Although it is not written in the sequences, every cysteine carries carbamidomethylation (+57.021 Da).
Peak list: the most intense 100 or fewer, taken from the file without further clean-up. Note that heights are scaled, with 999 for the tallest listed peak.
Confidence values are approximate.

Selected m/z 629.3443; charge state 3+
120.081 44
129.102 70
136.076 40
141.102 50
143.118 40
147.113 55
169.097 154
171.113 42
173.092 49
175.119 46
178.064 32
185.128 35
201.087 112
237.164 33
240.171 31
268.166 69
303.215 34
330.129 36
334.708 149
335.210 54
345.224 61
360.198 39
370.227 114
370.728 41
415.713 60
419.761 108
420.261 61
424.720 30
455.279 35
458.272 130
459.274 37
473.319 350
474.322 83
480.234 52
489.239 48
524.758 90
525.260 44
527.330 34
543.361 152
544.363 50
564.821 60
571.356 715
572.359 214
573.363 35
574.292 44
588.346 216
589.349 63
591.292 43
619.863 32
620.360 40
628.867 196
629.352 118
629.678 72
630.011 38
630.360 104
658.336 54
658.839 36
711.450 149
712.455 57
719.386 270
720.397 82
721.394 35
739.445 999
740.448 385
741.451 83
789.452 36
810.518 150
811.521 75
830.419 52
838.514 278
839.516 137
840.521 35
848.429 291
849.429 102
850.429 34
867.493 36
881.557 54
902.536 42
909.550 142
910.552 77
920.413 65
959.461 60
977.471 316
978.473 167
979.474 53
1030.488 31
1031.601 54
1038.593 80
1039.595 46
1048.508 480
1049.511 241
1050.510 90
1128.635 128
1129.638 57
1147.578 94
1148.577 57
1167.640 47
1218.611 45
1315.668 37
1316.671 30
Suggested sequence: RLSTIPAVAEEMDGLRK, 0.99
PTMs: none | Elemental formula: C80H140N24O26S | Calculated monoisotopic mass: 1885.0091 Da | Precursor mass error: +1.0 ppm | Observed mass: 1885.011 Da
Peak labels:
- y_1-H2O, 129.102
- internal-PA-CO, 141.102
- internal-AV-CO, 143.118
- y_1, 147.113
- internal-PA, 169.097
- internal-AV, 171.113
- internal-AE-CO, 173.092
- internal-AE, 201.087
- y_4^2, 237.164
- internal-PAV, 268.166
- y_2, 303.215
- internal-AEE, 330.129
- b_6^2, 334.708
- b_6^2 M+1, 335.210
- y_6^2, 360.198
- b_7^2, 370.227
- b_7^2 M+1, 370.728
- y_7-H2O^2, 415.713
- b_8^2, 419.761
- b_8^2 M+1, 420.261
- y_7^2, 424.720
- b_9^2, 455.279
- b_4, 458.272
- b_4 M+1, 459.274
- y_4, 473.319
- y_4 M+1, 474.322
- y_8-H2O^2, 480.234
- y_8^2, 489.239
- y_9^2, 524.758
- y_9^2 M+1, 525.260
- a_5, 543.361
- a_5 M+1, 544.363
- b_5, 571.356
- b_5 M+1, 572.359
- b_5 M+2, 573.363
- y_10^2, 574.292
- y_5, 588.346
- y_5 M+1, 589.349
- y_12^2, 658.336
- y_12^2 M+1, 658.839
- a_7, 711.450
- a_7 M+1, 712.455
- y_6, 719.386
- b_7, 739.445
- b_7 M+1, 740.448
- b_7 M+2, 741.451
- a_8, 810.518
- a_8 M+1, 811.521
- y_7-H2O, 830.419
- b_8, 838.514
- b_8 M+1, 839.516
- b_8 M+2, 840.521
- y_7, 848.429
- y_7 M+1, 849.429
- y_7 M+2, 850.429
- a_9, 881.557
- b_9, 909.550
- b_9 M+1, 910.552
- y_8-H2O, 959.461
- y_8, 977.471
- y_8 M+1, 978.473
- y_8 M+2, 979.474
- y_9-H2O, 1030.488
- b_10, 1038.593
- b_10 M+1, 1039.595
- y_9, 1048.508
- y_9 M+1, 1049.511
- y_9 M+2, 1050.510
- y_10, 1147.578
- y_10 M+1, 1148.577
- b_11, 1167.640
- y_11, 1218.611
- y_12, 1315.668
- y_12 M+1, 1316.671

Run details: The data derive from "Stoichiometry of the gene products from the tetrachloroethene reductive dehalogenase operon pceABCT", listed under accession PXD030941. The sample under study is from Dehalobacter restrictus. Proteolytic enzyme: trypsin. The mass spectrometer used was Orbitrap Exploris 480, with HCD as the fragmentation method.